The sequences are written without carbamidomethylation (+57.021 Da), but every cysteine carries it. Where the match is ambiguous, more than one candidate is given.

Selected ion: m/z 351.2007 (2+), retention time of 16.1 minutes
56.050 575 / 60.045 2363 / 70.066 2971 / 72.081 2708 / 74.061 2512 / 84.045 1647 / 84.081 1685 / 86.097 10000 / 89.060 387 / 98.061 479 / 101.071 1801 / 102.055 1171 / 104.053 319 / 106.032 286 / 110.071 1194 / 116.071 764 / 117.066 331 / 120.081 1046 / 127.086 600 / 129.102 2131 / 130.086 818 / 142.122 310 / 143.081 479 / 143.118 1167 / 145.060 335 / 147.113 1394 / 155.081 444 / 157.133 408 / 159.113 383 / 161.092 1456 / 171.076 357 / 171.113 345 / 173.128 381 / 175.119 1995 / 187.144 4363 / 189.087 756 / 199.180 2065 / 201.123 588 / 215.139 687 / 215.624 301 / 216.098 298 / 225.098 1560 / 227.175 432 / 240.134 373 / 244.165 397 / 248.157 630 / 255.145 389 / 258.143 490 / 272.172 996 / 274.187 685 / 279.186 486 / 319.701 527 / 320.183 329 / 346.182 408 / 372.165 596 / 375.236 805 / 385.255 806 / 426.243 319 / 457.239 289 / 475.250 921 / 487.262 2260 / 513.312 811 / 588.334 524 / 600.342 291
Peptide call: TSAIGPR 80%
Identified fragments:
  60.045 Imm-S
  70.066 Imm-P
  74.061 a1
  86.097 Imm-L/I
  161.092 a2
  171.076 b2-H2O
  175.119 y1
  189.087 b2
  255.145 y2-NH3
  272.172 y2
  513.312 y5
  600.342 y6

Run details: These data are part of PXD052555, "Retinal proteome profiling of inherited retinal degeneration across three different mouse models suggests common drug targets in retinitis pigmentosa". Origin (species): Mus musculus. Retinal proteomes of inherited retinal degeneration mouse models were compared with age- and sex-matched wild-type mice to find shared disease pathways and possible drug targets in retinitis pigmentosa. This set holds the rd10 cohort reared in darkness to postnatal day 28, then moved to cyclic light and sampled at postnatal day 38, with 6 rd10 and 6 wild-type retinas analysed by data-dependent acquisition. Digestion enzyme: trypsin. Which instrument and fragmentation? Q Exactive and HCD.